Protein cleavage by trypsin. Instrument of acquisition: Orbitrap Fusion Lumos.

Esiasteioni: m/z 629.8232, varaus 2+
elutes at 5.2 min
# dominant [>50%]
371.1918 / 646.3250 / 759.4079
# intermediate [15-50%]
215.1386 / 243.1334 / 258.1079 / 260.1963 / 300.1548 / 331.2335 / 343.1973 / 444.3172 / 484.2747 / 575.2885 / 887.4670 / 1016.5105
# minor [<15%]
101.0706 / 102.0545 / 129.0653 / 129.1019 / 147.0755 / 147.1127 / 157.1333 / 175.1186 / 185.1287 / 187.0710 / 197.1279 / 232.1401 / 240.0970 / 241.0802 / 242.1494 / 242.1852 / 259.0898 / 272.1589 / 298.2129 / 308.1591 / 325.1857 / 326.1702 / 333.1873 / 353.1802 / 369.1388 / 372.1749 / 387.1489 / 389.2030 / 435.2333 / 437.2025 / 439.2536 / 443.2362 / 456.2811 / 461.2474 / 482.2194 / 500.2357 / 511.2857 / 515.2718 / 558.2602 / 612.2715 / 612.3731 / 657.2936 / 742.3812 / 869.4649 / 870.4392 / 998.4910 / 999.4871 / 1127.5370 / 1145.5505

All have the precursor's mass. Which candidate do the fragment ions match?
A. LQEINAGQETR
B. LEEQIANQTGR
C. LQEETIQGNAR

Option B. Matched b and y ion counts: 5 for A, 13 for B and 6 for C.

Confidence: 99%
What each peak is: 175.1186 [y1]; 232.1401 [y2]; 333.1873 [y3]; 461.2474 [y4]; 575.2885 [y5]; 646.3250 [y6]; 759.4079 [y7]; 887.4670 [y8]; 1016.5105 [y9]; 1145.5505 [y10]; 243.1334 [b2]; 372.1749 [b3]; 500.2357 [b4]; 443.2362 [y4-H2O]; 558.2602 [y5-NH3]; 742.3812 [y7-NH3]; 869.4649 [y8-H2O]; 870.4392 [y8-NH3]; 435.2333 [y8-H2O 2+]; 998.4910 [y9-H2O]; 999.4871 [y9-NH3]; 1127.5370 [y10-H2O]; 482.2194 [b4-H2O]; 215.1386 [a2]; 157.1333 [internal IA-CO]; 185.1287 [internal IA]; 240.0970 [internal EQ-H2O]; 241.0802 [internal EE-H2O]; 242.1494 [internal QI]; 258.1079 [internal EQ]; 259.0898 [internal EE]; 353.1802 [internal EQI-H2O]; 369.1388 [internal EEQ-H2O]; 371.1918 [internal EQI]; 387.1489 [internal EEQ]; 101.0706 [imm. Q]; 102.0545 [imm. E]